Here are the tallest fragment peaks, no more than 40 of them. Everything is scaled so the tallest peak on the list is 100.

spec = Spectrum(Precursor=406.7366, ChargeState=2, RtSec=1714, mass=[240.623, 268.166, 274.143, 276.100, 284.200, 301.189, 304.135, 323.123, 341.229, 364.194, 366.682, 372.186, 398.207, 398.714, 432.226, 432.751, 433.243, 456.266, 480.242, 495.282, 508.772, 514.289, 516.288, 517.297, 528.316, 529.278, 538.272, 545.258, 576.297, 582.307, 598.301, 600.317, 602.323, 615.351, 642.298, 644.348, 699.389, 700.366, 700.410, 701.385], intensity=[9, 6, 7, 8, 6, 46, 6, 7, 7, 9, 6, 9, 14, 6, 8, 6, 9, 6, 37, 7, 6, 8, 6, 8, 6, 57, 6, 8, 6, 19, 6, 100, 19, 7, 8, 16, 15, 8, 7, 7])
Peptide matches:
1. IVAPMPGK | 99%
Formula: C37H65N9O9S | Calculated monoisotopic mass: 811.4626 Da | Precursor error: -4.9 ppm | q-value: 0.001 | Observed mass: 811.459 Da
Identified fragments: {"internal VAP": 268.17, "b3": 284.20, "y3": 301.19, "y4": 432.23, "y5": 529.28, "y6": 600.32, "y7": 699.39}

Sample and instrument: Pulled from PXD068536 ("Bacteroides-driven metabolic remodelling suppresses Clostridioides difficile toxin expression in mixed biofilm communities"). Sample species: Phocaeicola dorei CL02T00C15. Sample details: strain: CL02T00C15; medium: SAB+ broth. Digestion of the proteins employed trypsin. Tandem mass spectra were obtained on timsTOF Pro.